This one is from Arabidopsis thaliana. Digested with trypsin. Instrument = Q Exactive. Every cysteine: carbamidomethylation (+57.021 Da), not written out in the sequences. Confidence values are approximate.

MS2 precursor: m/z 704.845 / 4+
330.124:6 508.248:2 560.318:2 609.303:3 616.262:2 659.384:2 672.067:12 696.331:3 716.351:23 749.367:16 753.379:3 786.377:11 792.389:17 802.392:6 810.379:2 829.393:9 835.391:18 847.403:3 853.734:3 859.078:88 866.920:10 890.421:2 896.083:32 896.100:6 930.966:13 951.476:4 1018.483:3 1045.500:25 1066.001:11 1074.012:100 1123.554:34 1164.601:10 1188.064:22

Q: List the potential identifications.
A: LQAEEVGGGDKEVVREYFNSTGFER (secure, 99%)

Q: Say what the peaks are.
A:
- y4, 508.25
- y5, 609.30
- y10-H2O++, 616.26
- y6, 696.33
- y19+++, 716.35
- y20+++, 749.37
- y21+++, 792.39
- y13++, 802.39
- y7, 810.38
- y22+++, 835.39
- y23+++, 859.08
- y14++, 866.92
- y15++, 930.97
- y18++, 1045.50
- y19++, 1074.01
- y20++, 1123.55
- y21++, 1188.06

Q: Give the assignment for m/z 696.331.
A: The peak at m/z 696.331 belongs to y6, i.e. the last 6 residues (STGFER), charge 1+.

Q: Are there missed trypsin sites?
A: Missed after K11 and R15; count 2.

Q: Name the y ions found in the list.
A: y4, y5, y6, y7, y13, y14, y15, y18, y19, y20, y21, y22 and y23.

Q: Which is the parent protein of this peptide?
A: Magnesium protoporphyrin IX methyltransferase, chloroplastic (CHLM, Q9SW18), residues 80 to 104.